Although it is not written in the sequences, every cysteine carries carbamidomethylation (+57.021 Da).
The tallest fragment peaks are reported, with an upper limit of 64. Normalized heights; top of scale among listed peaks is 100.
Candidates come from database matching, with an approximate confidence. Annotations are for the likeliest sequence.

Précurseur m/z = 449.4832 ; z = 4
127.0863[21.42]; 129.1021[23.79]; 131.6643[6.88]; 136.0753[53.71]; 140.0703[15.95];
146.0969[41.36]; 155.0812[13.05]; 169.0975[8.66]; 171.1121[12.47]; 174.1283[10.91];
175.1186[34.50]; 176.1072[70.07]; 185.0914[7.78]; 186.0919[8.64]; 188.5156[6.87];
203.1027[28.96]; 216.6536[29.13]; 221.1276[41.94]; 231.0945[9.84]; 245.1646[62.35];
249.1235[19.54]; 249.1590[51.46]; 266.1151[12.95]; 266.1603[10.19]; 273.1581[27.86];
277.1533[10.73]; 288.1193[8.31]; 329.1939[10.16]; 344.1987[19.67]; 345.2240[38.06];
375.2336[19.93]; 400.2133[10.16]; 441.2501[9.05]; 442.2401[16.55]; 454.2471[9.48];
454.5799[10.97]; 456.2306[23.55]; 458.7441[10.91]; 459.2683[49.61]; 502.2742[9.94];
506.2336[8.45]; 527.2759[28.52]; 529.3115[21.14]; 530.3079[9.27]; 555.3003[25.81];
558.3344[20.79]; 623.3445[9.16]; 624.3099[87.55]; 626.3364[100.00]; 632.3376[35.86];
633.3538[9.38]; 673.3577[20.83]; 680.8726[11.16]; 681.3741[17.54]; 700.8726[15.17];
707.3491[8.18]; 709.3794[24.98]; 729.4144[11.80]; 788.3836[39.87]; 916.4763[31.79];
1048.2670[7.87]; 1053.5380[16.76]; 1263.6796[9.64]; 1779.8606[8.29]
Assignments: y1 175.1186; y3 345.2240; y4 459.2683; y5 558.3344; y6 673.3577; y7 788.3836; y8 916.4763; y8^2 458.7441; y9 1053.5380; y9^2 527.2759; y11 1263.6796; y11^2 632.3376; y12^2 680.8726; y12^3 454.2471; y13^2 709.3794; b2 249.1235; y4-NH3 442.2401; y11-H2O^2 623.3445; y13-NH3^2 700.8726; a2 221.1276; int TEG 288.1193; y12^3 13C 454.5799; y12^2 13C 681.3741
Sequence: FTEGPPLHKDDVNGIR, 99%
Molecular formula: C79H123N23O25
Theoretical neutral mass: 1793.9060 Da
Backbone bonds with an ion: 12 of 15
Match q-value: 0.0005
Species: Homo sapiens
Observed mass: 1793.904 Da

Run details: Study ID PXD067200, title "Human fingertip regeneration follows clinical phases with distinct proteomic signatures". Sample organism: Homo sapiens. The sample: material: wound fluid; clinical group: fingertip amputation wound; treatment: silicone finger cap. Digestion of the proteins employed trypsin. The spectra were recorded on Q Exactive HF.